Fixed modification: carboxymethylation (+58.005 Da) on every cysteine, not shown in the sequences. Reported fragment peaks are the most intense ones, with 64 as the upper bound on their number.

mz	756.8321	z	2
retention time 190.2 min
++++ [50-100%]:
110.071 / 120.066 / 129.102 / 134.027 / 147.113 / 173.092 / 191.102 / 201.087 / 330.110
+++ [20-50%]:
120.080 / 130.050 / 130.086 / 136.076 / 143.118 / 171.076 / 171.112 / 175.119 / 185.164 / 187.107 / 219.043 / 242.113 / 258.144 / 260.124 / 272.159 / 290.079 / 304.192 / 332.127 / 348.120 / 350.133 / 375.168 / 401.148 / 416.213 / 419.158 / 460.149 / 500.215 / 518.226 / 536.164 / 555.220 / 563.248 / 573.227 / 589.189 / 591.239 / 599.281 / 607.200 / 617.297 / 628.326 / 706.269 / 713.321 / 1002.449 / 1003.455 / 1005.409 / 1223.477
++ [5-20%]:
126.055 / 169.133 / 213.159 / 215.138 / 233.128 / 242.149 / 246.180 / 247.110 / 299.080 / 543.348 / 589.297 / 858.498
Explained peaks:
| m/z | ion |
|---|---|
| 120.066 | y1 |
| 173.092 | y2-H2O |
| 187.107 | b2 |
| 191.102 | y2 |
| 242.149 | internal AVA |
| 258.144 | internal GVT |
| 272.159 | y3-H2O |
| 330.110 | b3-H2O |
| 332.127 | internal CLG |
| 348.120 | b3 |
| 375.168 | internal GM[+15.9949]AV |
| 419.158 | internal SCLG |
| 500.215 | b5-H2O |
| 518.226 | b5 |
| 589.297 | a6 |
| 599.281 | b6-H2O |
| 617.297 | b6 |
| 1005.409 | b10 |
| 1223.477 | b12 |
Top hit: VSCLGVTDDGM[+15.9949]AVAT
Confidence: secure
Could also be: none
Monoisotopic mass: 1511.6484 Da | Precursor error: +0.8 ppm | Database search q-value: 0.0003 | Termini: one end was not made by the enzyme | Stretches of unproven order: V1-S2, L4-G5, T7-G10, M11-A12

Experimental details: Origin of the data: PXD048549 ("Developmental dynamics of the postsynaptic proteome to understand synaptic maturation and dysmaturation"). The study covers Callithrix jacchus and Mus musculus. Recorded for this sample: health: normal; time: adult; extract: postsynaptic density fraction. The peptides come from proteins digested with trypsin. Fragmentation by HCD; spectra measured on Q Exactive HF-X.